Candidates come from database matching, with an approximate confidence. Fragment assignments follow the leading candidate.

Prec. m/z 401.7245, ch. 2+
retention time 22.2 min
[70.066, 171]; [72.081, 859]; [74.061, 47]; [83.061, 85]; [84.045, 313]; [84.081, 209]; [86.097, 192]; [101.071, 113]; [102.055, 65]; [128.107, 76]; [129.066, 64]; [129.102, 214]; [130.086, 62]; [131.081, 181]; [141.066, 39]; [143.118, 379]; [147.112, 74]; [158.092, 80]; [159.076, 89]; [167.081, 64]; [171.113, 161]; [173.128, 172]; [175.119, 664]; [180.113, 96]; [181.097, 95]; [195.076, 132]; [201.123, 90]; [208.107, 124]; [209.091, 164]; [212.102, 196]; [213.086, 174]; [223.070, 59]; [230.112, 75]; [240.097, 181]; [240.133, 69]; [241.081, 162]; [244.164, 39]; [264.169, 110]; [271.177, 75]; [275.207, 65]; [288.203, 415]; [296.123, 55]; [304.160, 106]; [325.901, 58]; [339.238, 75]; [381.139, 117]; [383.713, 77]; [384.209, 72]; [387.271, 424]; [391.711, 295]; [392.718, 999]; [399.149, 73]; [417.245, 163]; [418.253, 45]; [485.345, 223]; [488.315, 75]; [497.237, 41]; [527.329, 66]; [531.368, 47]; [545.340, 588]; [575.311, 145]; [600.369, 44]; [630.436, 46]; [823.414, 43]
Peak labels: Imm-V at 72.081 | Imm-T at 74.061 | Imm-E-H2O at 84.045 | Imm-L/I at 86.097 | a1+ at 101.071 | Imm-E at 102.055 | int. GT-CO at 131.081 | int. GT-H2O at 141.066 | y1-NH3+ at 158.092 | int. GT at 159.076 | int. TV-CO at 173.128 | y1+ at 175.119 | int. TV at 201.123 | a2+ at 230.112 | b2-H2O+ at 240.097 | b2-NH3+ at 241.081 | y5-H2O++ at 264.169 | y2-NH3+ at 271.177 | y2+ at 288.203 | y3+ at 387.271 | parent-H2O++ at 392.718 | b4-NH3+ at 399.149 | y4+ at 488.315 | b5-H2O+ at 497.237 | y5-H2O+ at 527.329 | y5+ at 545.340
Sequence: QEGTVIR - 99%
Modifications: none | Chemical formula: C33H59N11O12 | Monoisotopic mass: 801.4345 Da | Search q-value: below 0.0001 | Protein: Ribonuclease R (rnr, A0ABM5M0Y5) | Protein positions: 125-131 | Stretches of unproven order: Q1-E2

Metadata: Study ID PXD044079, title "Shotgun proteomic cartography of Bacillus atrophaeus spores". Sampled organism(s): Bacillus atrophaeus ATCC 9372. The sample: strain: ATCC 9372; material: spores; extract: SDS-PAGE single band, trypsin digest. Proteolytic enzyme: trypsin. Instrument used: Q Exactive HF.